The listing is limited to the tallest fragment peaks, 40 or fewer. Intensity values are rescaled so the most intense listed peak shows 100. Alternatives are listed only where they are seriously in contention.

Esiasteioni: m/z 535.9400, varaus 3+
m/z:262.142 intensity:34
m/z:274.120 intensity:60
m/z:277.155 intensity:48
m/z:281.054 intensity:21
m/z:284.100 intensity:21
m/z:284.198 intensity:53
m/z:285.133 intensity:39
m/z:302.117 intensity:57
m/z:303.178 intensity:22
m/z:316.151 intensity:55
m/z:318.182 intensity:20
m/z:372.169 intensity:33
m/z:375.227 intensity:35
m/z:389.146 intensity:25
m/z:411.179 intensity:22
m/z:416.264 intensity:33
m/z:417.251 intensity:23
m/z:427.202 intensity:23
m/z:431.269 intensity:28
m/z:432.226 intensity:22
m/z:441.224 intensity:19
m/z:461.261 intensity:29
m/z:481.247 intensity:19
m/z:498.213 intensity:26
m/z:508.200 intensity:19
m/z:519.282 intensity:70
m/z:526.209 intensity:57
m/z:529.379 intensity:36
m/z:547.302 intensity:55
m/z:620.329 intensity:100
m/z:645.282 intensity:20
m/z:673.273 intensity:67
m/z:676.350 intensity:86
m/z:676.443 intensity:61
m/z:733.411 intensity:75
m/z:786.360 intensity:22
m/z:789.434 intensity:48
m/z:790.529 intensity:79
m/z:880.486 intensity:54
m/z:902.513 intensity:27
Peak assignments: 262.142 is y2 +DK | 375.227 is y3 +L | 519.282 is y5 +GS | 620.329 is y6 +T | 733.411 is y7 +L | 880.486 is y8 +F | 316.151 is b3 +SLD | 372.169 is internal SHF | 389.146 is internal DWS | 411.179 is internal WSH | 526.209 is internal DWSH
Peptide call: SLDWSHFLTGSLDK [99%]
Elemental formula: C73H108N18O23
Monoisotopic mass: 1604.7835 Da
Error: +9.1 ppm
Intensity explained: 34%
Source protein: Eukaryotic translation initiation factor 3 subunit I (LOC123448541, F2CRB4)
Protein positions: 200-213

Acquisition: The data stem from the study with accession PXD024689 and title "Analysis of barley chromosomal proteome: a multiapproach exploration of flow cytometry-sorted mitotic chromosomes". The sample was prepared from Hordeum vulgare. Formaldehyde-fixed flow-sorted chromosomes were decrosslinked by heat, DNA digested by nuclease, proteins digested with trypsin in-gel or in-solution, peptides fractionated by SCX or reversed-phase microgradient, then nanoLC-MS/MS on a maXis UHR-Q-TOF, top-5 data-dependent CID. Conditions of this sample: strain: Morex. Digestion protease: trypsin. Data acquired on maXis.